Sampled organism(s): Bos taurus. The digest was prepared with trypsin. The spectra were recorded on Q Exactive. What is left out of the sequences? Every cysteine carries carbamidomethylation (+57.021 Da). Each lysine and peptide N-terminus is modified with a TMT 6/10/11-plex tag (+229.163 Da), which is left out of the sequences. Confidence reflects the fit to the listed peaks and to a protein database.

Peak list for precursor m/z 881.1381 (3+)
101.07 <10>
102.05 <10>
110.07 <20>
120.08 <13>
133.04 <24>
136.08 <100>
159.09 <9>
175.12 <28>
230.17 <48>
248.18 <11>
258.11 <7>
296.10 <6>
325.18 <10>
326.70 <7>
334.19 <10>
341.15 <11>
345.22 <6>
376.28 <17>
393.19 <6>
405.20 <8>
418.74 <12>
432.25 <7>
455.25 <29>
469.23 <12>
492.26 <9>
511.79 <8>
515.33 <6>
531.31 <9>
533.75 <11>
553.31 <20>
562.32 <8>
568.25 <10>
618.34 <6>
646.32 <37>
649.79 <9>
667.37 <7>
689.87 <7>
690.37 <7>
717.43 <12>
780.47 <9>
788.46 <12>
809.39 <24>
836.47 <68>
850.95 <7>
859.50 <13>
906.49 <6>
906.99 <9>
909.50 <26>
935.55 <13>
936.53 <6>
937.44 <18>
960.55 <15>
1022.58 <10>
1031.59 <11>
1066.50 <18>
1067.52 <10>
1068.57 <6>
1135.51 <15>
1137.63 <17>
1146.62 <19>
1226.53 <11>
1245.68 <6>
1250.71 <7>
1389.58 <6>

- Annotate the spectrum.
  175.12 (y1+), 345.22 (y3+), 432.25 (y4+), 717.43 (y7+), 788.46 (y8+), 859.50 (y9+), 960.55 (y10+), 1031.59 (y11+), 1146.62 (y12+), 1245.68 (y13+), 667.37 (b4+), 334.19 (b4++), 780.47 (b5+), 909.50 (b6+), 455.25 (b6++), 1022.58 (b7+), 511.79 (b7++), 562.32 (b8++), 325.18 (b4-H2O++), 553.31 (b8-H2O++), 689.87 (b11-H2O++), 101.07 (immonium Q), 102.05 (immonium E), 110.07 (immonium H), 230.17 (whole tag), 690.37 (b11-H2O++ isotope)

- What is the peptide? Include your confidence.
  #1 HQATLELTESGVDATAASVVSVAR - 99%
Probable co-eluting peptide: SVDDYQECYLAMVPSHAVVAR, 3+, precursor 880.43. Ions: 515.33 (y5+), 646.32 (b4+), 809.39 (b5+), 836.47 (y8+), 935.55 (y9+), 937.44 (b6+), 1137.63 (y11+), 1226.53 (b8+), 1250.71 (y12+), 1389.58 (b9+)